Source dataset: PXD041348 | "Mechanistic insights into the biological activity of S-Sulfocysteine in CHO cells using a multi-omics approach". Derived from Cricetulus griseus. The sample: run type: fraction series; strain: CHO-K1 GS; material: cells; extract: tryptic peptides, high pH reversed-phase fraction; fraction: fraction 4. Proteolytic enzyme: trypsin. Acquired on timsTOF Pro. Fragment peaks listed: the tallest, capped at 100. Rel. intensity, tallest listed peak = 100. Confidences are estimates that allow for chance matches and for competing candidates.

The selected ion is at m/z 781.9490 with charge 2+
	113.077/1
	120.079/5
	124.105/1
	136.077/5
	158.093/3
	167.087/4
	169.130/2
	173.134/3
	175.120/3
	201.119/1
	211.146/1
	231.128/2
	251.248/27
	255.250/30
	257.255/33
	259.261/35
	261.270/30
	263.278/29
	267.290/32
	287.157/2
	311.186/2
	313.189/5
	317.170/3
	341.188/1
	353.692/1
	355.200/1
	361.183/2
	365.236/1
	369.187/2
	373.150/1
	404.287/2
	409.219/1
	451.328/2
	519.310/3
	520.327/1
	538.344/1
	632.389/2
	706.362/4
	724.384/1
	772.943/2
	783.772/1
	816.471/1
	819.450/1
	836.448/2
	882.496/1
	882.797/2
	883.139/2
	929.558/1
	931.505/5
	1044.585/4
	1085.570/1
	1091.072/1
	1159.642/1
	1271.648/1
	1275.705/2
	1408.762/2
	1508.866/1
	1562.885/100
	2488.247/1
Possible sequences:
#1 [+304.2071]-VDIPSLMQSIR: 90%
Modifications: a TMTpro tag on the N-terminus
Elemental formula: C62[13C]7H120N16[15N]2O20S
Theoretical neutral mass: 1561.8823 Da
Precursor mass error: +0.8 ppm
Intensity explained: 31%
Cleavages seen: 7 of 10
Protein's organism: Cricetulus griseus
Neutral mass: 1561.883 Da
Fragment ions: 158.093 (y1-NH3), 175.120 (y1), 404.287 (b1), 409.219 (y7-NH3(2+)), 519.310 (b2), 632.389 (b3), 772.943 (prec-H2O(2+)), 816.471 (b5), 929.558 (b6), 931.505 (y8), 1044.585 (y9), 1275.705 (b9), 1562.885 (prec)